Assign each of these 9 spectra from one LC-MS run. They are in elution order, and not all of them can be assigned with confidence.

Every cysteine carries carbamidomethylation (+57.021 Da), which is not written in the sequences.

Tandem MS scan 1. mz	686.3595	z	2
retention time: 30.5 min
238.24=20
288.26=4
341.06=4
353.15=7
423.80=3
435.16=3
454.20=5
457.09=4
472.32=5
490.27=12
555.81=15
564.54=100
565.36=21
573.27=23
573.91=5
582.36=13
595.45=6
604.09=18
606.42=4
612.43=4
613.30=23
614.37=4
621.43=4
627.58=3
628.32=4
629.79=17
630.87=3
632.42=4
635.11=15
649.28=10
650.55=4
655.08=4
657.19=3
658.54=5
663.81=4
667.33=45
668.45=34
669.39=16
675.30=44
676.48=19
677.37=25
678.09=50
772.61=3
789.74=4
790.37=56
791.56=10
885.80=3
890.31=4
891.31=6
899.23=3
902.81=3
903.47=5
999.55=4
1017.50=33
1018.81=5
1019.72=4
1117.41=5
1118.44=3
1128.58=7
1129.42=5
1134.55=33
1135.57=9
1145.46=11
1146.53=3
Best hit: LIQNLDANHDGR[Label:13C(6)] (almost certain, 99%)
Protein match: Protein S100-A16 (S100a16, Q9D708) | Neutral mass: 1370.704 Da | Residues whose order the peaks leave open: A7-N8, G11-R12
Peaks accounted for:
m/z 238.24: y(2)
m/z 353.15: y(3)
m/z 490.27: y(4)
m/z 675.30: y(6)
m/z 790.37: y(7)
m/z 903.47: y(8)
m/z 1017.50: y(9)
m/z 1145.46: y(10)
m/z 573.27: y(10)(2+)
m/z 629.79: y(11)(2+)
m/z 582.36: b(5)
m/z 1134.55: b(10)
m/z 472.32: y(4)-H2O
m/z 999.55: y(9)-H2O
m/z 1128.58: y(10)-NH3
m/z 677.37: precursor-H2O(2+)
m/z 676.48: y(6) 13C
m/z 791.56: y(7) 13C
m/z 1129.42: y(10)-NH3 13C
m/z 1135.57: b(10) 13C
m/z 1146.53: y(10) 13C

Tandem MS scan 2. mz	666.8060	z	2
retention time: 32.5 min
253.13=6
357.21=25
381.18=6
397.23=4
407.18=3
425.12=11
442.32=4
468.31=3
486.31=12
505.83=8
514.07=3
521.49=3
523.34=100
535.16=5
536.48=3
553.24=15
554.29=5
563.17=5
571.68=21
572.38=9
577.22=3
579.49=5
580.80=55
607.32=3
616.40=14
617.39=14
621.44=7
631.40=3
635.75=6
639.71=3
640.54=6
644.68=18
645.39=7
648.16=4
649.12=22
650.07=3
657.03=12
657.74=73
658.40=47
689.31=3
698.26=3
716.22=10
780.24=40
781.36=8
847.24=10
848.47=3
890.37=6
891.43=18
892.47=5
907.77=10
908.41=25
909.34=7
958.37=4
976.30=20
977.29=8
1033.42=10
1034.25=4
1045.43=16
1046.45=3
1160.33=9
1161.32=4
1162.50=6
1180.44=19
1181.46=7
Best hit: TADHQYMEGFK[Label:13C(6)] (almost certain, 99%)
Protein match: Hsp90 co-chaperone Cdc37 (Cdc37, Q61081) | Neutral mass: 1331.597 Da | Residues whose order the peaks leave open: none
Peaks accounted for:
m/z 357.21: y(3)
m/z 486.31: y(4)
m/z 780.24: y(6)
m/z 908.41: y(7)
m/z 1045.43: y(8)
m/z 523.34: y(8)(2+)
m/z 1160.33: y(9)
m/z 580.80: y(9)(2+)
m/z 616.40: y(10)(2+)
m/z 425.12: b(4)
m/z 553.24: b(5)
m/z 716.22: b(6)
m/z 847.24: b(7)
m/z 976.30: b(8)
m/z 1033.42: b(9)
m/z 1180.44: b(10)
m/z 468.31: y(4)-H2O
m/z 890.37: y(7)-H2O
m/z 891.43: y(7)-NH3
m/z 571.68: y(9)-H2O(2+)
m/z 407.18: b(4)-H2O
m/z 535.16: b(5)-H2O
m/z 698.26: b(6)-H2O
m/z 958.37: b(8)-H2O
m/z 1162.50: b(10)-H2O
m/z 397.23: a(4)
m/z 657.74: precursor-H2O(2+)
m/z 554.29: b(5) 13C
m/z 781.36: y(6) 13C
m/z 892.47: y(7)-NH3 13C
m/z 909.34: y(7) 13C
m/z 977.29: b(8) 13C
m/z 1034.25: b(9) 13C
m/z 1046.45: y(8) 13C
m/z 1161.32: y(9) 13C
m/z 1181.46: b(10) 13C

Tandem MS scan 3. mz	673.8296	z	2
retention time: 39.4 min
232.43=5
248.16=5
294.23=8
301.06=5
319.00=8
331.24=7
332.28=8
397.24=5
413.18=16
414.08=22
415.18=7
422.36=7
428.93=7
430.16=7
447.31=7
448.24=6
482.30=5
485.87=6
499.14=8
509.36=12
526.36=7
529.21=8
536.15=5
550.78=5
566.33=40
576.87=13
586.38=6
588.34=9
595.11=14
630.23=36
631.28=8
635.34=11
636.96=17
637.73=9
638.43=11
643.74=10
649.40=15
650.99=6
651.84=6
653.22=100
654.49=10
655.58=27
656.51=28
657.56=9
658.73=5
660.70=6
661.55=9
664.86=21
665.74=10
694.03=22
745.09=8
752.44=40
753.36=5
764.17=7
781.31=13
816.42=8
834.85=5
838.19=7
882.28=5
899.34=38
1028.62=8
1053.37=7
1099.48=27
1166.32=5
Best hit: SCAEFVSGSQLR[Label:13C(6)] (almost certain, 99%)
Protein match: ATP synthase peripheral stalk subunit d, mitochondrial (Atp5pd, Q9DCX2) | Neutral mass: 1345.645 Da | Residues whose order the peaks leave open: none
Peaks accounted for:
m/z 294.23: y(2)
m/z 422.36: y(3)
m/z 509.36: y(4)
m/z 566.33: y(5)
m/z 653.22: y(6)
m/z 752.44: y(7)
m/z 899.34: y(8)
m/z 1028.62: y(9)
m/z 1099.48: y(10)
m/z 630.23: y(11)(2+)
m/z 248.16: b(2)
m/z 319.00: b(3)
m/z 595.11: b(5)
m/z 694.03: b(6)
m/z 781.31: b(7)
m/z 838.19: b(8)
m/z 1053.37: b(10)
m/z 1166.32: b(11)
m/z 635.34: y(6)-H2O
m/z 301.06: b(3)-H2O
m/z 664.86: precursor-H2O(2+)
m/z 753.36: y(7) 13C

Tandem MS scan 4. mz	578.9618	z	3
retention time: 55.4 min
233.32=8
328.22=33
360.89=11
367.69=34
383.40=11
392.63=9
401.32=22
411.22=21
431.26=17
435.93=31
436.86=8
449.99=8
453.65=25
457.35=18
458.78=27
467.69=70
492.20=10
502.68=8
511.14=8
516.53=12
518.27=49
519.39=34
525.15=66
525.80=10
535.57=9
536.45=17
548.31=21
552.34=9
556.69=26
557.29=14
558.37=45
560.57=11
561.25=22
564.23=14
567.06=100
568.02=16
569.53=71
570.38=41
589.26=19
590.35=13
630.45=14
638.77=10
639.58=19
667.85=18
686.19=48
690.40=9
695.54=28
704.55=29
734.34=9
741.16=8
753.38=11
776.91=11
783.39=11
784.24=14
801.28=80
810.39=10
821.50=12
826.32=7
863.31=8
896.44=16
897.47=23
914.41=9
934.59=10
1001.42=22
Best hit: K[Label:13C(6)]EHFWSIDQTEFR[Label:13C(6)] (almost certain, 99%)
Protein match: Myoferlin (Myof, Q69ZN7) | Neutral mass: 1733.864 Da | Residues whose order the peaks leave open: K1-H3, F12-R13
Peaks accounted for:
m/z 328.22: y(2)
m/z 457.35: y(3)
m/z 558.37: y(4)
m/z 686.19: y(5)
m/z 914.41: y(7)
m/z 1001.42: y(8)
m/z 667.85: y(10)(2+)
m/z 548.31: b(4)
m/z 734.34: b(5)
m/z 367.69: b(5)(2+)
m/z 821.50: b(6)
m/z 411.22: b(6)(2+)
m/z 934.59: b(7)
m/z 467.69: b(7)(2+)
m/z 525.15: b(8)(2+)
m/z 589.26: b(9)(2+)
m/z 704.55: b(11)(2+)
m/z 401.32: b(3) or y(6)(2+)
m/z 801.28: y(6) or y(12)(2+)

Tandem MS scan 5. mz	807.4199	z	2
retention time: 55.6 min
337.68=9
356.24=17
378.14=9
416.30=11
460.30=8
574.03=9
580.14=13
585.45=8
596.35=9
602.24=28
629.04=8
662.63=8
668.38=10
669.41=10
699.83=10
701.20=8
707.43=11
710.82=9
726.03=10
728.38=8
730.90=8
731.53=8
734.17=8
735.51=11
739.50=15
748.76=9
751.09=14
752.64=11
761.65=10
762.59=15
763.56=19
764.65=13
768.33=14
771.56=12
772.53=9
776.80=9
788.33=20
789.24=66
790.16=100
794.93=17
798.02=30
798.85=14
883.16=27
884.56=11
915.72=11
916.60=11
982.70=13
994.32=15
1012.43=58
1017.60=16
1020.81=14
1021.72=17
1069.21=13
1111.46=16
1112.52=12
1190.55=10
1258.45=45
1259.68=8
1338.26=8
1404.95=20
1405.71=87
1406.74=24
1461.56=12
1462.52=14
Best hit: AHFFVEDATTASALK[Label:13C(6)] (almost certain, 99%)
Protein match: Nuclear RNA export factor 1 (Nxf1, Q99JX7) | Neutral mass: 1612.825 Da | Residues whose order the peaks leave open: A1-H2, A8-T9, T10-A11, S12-L14
Peaks accounted for:
m/z 596.35: y(6)
m/z 768.33: y(8)
m/z 883.16: y(9)
m/z 1012.43: y(10)
m/z 1111.46: y(11)
m/z 1258.45: y(12)
m/z 1405.71: y(13)
m/z 356.24: b(3)
m/z 602.24: b(5)
m/z 1190.55: b(11)
m/z 1461.56: b(14)
m/z 798.02: precursor-H2O(2+)
m/z 1112.52: y(11) 13C
m/z 1406.74: y(13) 13C

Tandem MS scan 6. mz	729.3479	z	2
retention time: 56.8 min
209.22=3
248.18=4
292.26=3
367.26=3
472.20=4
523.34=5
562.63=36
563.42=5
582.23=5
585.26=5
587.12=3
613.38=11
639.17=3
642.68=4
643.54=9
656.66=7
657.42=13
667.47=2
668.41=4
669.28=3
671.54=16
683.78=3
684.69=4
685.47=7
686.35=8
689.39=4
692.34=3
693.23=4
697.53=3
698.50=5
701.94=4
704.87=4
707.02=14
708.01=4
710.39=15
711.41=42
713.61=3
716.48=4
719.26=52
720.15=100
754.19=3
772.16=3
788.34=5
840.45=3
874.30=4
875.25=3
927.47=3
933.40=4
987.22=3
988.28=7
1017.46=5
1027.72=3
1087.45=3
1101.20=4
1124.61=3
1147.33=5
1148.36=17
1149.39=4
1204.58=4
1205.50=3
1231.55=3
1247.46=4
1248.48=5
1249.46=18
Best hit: AHTMTDDVTFWK[Label:13C(6)] (almost certain, 99%)
Neutral mass: 1456.681 Da | Residues whose order the peaks leave open: A1-H2, T5-D6, V8-K12
Peaks accounted for:
m/z 686.35: y(5)
m/z 1017.46: y(8)
m/z 1148.36: y(9)
m/z 1249.46: y(10)
m/z 209.22: b(2)
m/z 657.42: b(6)
m/z 772.16: b(7)
m/z 668.41: y(5)-H2O
m/z 1231.55: y(10)-H2O
m/z 639.17: b(6)-H2O
m/z 754.19: b(7)-H2O
m/z 720.15: precursor-H2O(2+)
m/z 1149.39: y(9) 13C

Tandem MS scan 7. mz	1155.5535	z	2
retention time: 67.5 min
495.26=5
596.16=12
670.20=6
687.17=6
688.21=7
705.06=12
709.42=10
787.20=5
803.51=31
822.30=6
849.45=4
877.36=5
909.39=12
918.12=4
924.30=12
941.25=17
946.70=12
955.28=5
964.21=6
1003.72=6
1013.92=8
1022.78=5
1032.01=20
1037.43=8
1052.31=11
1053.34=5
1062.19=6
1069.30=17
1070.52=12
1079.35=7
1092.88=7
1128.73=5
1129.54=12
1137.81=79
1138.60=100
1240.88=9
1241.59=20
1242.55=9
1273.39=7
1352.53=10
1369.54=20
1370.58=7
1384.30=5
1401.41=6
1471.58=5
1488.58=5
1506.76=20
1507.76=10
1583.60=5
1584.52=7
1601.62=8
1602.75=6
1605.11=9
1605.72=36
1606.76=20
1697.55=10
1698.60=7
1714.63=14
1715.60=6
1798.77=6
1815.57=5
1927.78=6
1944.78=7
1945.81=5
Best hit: CSGNGGGDVHQGFQSLLTEVNK[Label:13C(6)] (almost certain, 99%)
Neutral mass: 2309.092 Da | Residues whose order the peaks leave open: C1-S2, G3-N4, G5-D8, G12-F13, V20-N21
Peaks accounted for:
m/z 495.26: y(4)
m/z 596.16: y(5)
m/z 709.42: y(6)
m/z 822.30: y(7)
m/z 909.39: y(8)
m/z 1037.43: y(9)
m/z 1241.59: y(11)
m/z 1369.54: y(12)
m/z 1506.76: y(13)
m/z 1605.72: y(14)
m/z 803.51: y(14)(2+)
m/z 946.70: y(18)(2+)
m/z 1032.01: y(20)(2+)
m/z 705.06: b(8)
m/z 941.25: b(10)
m/z 1069.30: b(11)
m/z 1273.39: b(13)
m/z 1401.41: b(14)
m/z 1601.62: b(16)
m/z 1714.63: b(17)
m/z 1815.57: b(18)
m/z 1944.78: b(19)
m/z 1079.35: b(21)(2+)
m/z 1352.53: y(12)-NH3
m/z 687.17: b(8)-H2O
m/z 688.21: b(8)-NH3
m/z 787.20: b(9)-NH3
m/z 924.30: b(10)-NH3
m/z 1052.31: b(11)-NH3
m/z 1471.58: b(15)-NH3
m/z 1583.60: b(16)-H2O
m/z 1584.52: b(16)-NH3
m/z 1697.55: b(17)-NH3
m/z 1798.77: b(18)-NH3
m/z 1927.78: b(19)-NH3
m/z 1053.34: b(11)-NH3 13C
m/z 1242.55: y(11) 13C
m/z 1370.58: y(12) 13C
m/z 1507.76: y(13) 13C
m/z 1602.75: b(16) 13C
m/z 1606.76: y(14) 13C
m/z 1698.60: b(17)-NH3 13C
m/z 1715.60: b(17) 13C
m/z 1945.81: b(19) 13C

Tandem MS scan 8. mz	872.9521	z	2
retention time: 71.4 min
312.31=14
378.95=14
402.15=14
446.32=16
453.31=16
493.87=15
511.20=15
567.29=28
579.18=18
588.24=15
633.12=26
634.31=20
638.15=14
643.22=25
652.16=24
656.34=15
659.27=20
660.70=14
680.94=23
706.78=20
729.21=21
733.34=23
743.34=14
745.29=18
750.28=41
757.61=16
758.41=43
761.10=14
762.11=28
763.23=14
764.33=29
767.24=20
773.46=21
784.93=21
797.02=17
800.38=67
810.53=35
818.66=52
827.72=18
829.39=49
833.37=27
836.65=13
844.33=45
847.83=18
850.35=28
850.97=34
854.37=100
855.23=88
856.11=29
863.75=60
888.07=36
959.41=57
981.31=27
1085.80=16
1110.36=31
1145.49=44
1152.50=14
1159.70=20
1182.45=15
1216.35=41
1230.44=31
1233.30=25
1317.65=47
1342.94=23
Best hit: none found
Neutral mass: 1743.890 Da

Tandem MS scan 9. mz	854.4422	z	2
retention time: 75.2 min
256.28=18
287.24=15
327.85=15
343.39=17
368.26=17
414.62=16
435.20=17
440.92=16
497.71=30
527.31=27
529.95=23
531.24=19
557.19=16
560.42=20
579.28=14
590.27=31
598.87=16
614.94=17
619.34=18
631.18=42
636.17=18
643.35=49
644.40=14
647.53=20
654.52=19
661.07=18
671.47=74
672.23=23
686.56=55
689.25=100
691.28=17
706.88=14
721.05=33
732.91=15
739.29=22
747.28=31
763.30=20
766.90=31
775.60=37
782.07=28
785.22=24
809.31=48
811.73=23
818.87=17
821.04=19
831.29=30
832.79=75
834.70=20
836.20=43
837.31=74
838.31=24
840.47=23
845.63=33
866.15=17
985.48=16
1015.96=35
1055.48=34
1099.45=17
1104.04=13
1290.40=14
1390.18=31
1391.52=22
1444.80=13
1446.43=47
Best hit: unknown
Neutral mass: 1706.870 Da

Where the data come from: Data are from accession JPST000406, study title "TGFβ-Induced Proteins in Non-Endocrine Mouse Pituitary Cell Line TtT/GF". Organism: Mus musculus. Sample details: strain: TtT/GF; material: cultured cells; silac mix: vehicle (light) and SB431542 TGFβ receptor I inhibitor (heavy); fraction: fraction 8. Protease used: trypsin. Note that the instrument was LTQ Orbitrap. Fragments were measured at unit resolution, so match them within 0.5 m/z.